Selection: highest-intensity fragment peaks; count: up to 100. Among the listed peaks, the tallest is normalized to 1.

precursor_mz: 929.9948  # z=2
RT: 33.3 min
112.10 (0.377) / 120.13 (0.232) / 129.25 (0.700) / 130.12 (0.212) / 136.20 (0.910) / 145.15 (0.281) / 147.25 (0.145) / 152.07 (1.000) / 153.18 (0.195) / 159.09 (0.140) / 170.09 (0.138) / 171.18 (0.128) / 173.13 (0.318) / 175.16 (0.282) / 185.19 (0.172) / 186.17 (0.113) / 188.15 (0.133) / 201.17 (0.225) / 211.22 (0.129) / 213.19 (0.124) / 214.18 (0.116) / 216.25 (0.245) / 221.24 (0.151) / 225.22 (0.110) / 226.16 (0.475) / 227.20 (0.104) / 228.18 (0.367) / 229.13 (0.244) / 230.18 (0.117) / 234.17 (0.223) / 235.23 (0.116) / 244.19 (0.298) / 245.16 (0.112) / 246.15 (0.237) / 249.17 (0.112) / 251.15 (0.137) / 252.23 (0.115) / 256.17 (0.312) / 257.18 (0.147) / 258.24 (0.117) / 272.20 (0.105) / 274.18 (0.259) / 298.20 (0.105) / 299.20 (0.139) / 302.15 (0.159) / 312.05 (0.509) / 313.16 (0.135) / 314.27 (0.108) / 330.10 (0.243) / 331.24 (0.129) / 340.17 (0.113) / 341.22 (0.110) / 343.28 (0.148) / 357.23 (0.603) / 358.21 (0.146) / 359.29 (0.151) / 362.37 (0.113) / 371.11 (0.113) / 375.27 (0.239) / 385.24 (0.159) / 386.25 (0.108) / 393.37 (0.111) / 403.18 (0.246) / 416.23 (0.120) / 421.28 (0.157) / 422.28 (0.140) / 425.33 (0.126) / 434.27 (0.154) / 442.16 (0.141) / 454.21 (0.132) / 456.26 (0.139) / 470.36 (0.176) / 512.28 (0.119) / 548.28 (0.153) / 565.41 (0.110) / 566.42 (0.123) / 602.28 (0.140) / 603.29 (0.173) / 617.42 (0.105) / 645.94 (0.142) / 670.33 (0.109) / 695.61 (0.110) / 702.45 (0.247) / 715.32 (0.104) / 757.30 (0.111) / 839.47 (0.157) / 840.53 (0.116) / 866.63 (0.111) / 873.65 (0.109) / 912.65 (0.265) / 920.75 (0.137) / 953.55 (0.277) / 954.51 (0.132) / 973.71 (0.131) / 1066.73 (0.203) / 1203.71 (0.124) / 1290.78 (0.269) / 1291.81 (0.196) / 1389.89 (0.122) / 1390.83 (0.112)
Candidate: LNEIVSHLNHVVEEAR, 99%
Monoisotopic mass: 1857.9697 Da
Precursor error: +2.9 ppm
Intensity explained: 23%
Bond coverage: 14 of 15
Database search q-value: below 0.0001
Protein match: Formate hydrogenlyase subunit 7 (hycG, P16433)
Residues: 238-253
Protein's organism: Escherichia coli
Neutral mass: 1857.975 Da
Annotation: 175.16 y1 +R, 246.15 y2 +A, 375.27 y3 +E, 603.29 y5 +VE, 702.45 y6 +V, 839.47 y7 +H, 953.55 y8 +N, 1066.73 y9 +L, 1203.71 y10 +H, 1290.78 y11 +S, 645.94 y11++, 1389.89 y12 +V, 695.61 y12++, 873.65 y15++ +NEI, 228.18 b2 +LN, 357.23 b3 +E, 470.36 b4 +I, 211.22 b2-NH3, 340.17 b3-NH3, 954.51 y8 13C, 1291.81 y11 13C, 1390.83 y12 13C

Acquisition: The sample under study is from Escherichia coli. Conditions of this sample: material: cell pellet; medium: Mueller-Hinton II broth; time: overnight culture. The proteins underwent trypsin digestion. The fragmentation method was HCD, and the measurements were made on Orbitrap Fusion Lumos. Fragment masses are of low resolution, good to about 0.5 m/z.